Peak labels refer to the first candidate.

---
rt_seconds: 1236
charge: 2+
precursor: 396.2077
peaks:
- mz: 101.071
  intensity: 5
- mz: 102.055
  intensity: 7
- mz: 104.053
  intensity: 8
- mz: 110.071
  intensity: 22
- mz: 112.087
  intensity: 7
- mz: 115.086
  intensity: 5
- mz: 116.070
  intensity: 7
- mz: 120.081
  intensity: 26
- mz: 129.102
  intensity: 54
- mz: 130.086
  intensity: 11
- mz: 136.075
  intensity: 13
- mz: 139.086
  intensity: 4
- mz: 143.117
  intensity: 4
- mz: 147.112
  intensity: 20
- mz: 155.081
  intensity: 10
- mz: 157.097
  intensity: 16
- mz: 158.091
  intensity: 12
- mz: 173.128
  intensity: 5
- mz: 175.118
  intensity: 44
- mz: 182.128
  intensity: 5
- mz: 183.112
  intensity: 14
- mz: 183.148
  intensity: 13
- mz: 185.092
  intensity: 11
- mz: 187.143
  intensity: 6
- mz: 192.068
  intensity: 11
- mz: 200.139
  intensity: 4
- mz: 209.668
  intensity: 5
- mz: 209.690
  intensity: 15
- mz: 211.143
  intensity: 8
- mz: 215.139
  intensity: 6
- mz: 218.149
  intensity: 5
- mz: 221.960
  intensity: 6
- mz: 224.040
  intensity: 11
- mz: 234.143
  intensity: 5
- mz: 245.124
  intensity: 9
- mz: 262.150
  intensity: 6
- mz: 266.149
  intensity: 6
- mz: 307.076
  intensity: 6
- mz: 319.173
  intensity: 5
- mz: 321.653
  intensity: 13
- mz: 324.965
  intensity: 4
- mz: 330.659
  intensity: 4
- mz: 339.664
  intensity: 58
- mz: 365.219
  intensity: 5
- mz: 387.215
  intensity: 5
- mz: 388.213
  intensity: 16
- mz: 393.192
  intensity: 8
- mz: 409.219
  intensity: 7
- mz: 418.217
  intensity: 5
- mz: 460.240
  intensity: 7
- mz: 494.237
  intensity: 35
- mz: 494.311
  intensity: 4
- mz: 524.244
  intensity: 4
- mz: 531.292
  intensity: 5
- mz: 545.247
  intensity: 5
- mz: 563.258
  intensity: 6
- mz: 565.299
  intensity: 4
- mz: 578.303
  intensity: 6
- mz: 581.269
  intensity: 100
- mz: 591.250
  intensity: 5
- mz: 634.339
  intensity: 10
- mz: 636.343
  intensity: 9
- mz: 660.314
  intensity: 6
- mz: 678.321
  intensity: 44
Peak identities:
104.053: M immonium
112.087: R-NH3 immonium
157.097: int(PS-CO)
158.091: y1-NH3
175.118: y1
183.148: a2
185.092: int(PS)
211.143: b2
245.124: y2-NH3
262.150: y2
330.659: y6-H2O^2
339.664: y6^2
393.192: y3
494.237: y4
563.258: y5-H2O
581.269: y5
660.314: y6-H2O
678.321: y6
Leading candidate: LPSTMSR
How sure: firm
Competing matches: none in contention
Chemical formula: C32H58N10O11S; Calculated mass: 790.4007 Da; Bond coverage: 6 of 6

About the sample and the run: Enzyme: trypsin. Spectra were acquired on Q Exactive HF.